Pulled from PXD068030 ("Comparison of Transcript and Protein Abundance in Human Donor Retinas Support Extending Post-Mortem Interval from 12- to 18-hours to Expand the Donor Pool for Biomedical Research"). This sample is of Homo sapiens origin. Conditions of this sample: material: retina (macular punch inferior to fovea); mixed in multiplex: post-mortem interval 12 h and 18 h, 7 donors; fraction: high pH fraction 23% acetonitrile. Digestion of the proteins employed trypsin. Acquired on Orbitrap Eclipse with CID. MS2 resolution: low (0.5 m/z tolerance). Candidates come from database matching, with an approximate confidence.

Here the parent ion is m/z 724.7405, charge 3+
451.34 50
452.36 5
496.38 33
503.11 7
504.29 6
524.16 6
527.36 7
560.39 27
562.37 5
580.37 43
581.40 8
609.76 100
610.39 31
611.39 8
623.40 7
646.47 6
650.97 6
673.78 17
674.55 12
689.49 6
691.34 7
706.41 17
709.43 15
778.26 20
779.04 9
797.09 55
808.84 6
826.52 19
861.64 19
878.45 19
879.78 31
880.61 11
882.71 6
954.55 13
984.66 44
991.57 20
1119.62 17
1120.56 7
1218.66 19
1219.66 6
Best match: (+304.21)-ELSDEIQVQVFEK(+304.21) [99%]
Modified residues: a TMTpro tag on the N-terminus and a TMTpro tag on K13 | Precursor error: +1.2 ppm | Explained intensity: 67% | Bond coverage: 7 of 12 | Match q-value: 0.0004 | Organism: Homo sapiens
Ion assignments:
609.76 → b8²⁺
797.09 → b11²⁺
451.34 → y1
580.37 → y2
496.38 → b6²⁺
560.39 → b7²⁺
991.57 → b6
878.45 → b5
861.64 → b12²⁺
1218.66 → b8
826.52 → y4
1119.62 → b7
673.78 → b9²⁺
709.43 → y3-H2O
954.55 → y5
581.40 → y2 iso1
527.36 → y6²⁺
1120.56 → b7 iso1
1219.66 → b8 iso1
562.37 → y2-H2O
452.36 → y1 iso1